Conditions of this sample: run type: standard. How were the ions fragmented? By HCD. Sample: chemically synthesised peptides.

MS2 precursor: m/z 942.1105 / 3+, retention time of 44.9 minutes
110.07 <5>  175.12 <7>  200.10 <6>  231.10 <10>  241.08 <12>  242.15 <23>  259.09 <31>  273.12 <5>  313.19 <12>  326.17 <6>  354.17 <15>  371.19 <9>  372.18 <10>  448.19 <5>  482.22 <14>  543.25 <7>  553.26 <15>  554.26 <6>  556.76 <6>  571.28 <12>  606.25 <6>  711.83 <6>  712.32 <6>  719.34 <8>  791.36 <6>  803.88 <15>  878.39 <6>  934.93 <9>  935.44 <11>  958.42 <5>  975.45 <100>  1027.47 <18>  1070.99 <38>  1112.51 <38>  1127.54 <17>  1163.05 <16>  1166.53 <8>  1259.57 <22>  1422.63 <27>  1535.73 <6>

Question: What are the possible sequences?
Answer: EELQALSGQFDAIYFHPSTFHC(cam)AR
Assignment confidence: confident
Other contenders: none

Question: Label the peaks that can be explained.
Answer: 175.12 -> y1, 543.25 -> y4, 791.36 -> y6, 878.39 -> y7, 975.45 -> y8, 1112.51 -> y9, 556.76 -> y9^2, 1259.57 -> y10, 1422.63 -> y11, 711.83 -> y11^2, 1535.73 -> y12, 803.88 -> y13^2, 934.93 -> y15^2, 1027.47 -> y17^2, 1070.99 -> y18^2, 1127.54 -> y19^2, 1163.05 -> y20^2, 259.09 -> b2, 372.18 -> b3, 571.28 -> b5, 958.42 -> y8-NH3, 241.08 -> b2-H2O, 354.17 -> b3-H2O, 482.22 -> b4-H2O, 553.26 -> b5-H2O, 231.10 -> a2, 200.10 -> int(QA), 242.15 -> int(LQ), 273.12 -> int(SGQ), 313.19 -> int(LQA), 371.19 -> int(ELQ), 110.07 -> Imm-H, 935.44 -> y15^2 iso1